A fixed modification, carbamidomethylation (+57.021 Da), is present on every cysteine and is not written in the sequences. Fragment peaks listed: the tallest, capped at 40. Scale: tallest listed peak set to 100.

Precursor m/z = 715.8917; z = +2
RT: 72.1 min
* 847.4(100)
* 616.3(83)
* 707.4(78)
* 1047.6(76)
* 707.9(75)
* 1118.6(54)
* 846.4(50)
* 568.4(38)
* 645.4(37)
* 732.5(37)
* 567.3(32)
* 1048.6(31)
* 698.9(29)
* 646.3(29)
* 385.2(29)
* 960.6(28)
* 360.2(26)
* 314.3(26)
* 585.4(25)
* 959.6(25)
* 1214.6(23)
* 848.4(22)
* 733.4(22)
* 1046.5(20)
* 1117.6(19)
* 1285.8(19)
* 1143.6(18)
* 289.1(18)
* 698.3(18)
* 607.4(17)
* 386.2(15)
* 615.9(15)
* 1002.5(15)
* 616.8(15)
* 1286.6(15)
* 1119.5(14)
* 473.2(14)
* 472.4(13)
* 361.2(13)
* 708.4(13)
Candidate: TVLASINSGDIAAAK
Certainty: almost certain, 99%
Alternatives: none
Mods: none
Calculated monoisotopic mass: 1429.7777 Da
Explained intensity: 39%
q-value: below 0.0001
Protein match: Nicotinamide phosphoribosyltransferase (AB1Y20_014084, A0AB34IIR9)
Location: 1007-1021
Residues whose order the peaks leave open: T1-V2, G9-D10, A13-K15
Fragment matches: {"y3": 289.1, "b3": 314.3, "y4": 360.2, "b4": 385.2, "b5": 472.4, "y5": 473.2, "b6-H2O": 567.3, "b6": 585.4, "y13²⁺": 615.9, "y7": 645.4, "p-H2O²⁺": 707.4, "y8": 732.5, "y8 isotope": 733.4, "y9": 846.4, "y10": 959.6, "y11": 1046.5, "y12": 1117.6}

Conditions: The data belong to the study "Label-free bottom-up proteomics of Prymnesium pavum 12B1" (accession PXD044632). Origin (species): Prymnesium parvum. Experimental condition: strain: 12B1; material: lyophilized cell pellet; extract: tryptic peptides (urea/SDS lysate). The enzyme used for digestion was trypsin. The measurements used Orbitrap Fusion as the mass spectrometer and CID for fragmentation. Low-resolution MS/MS; allow 0.5 m/z on fragment masses.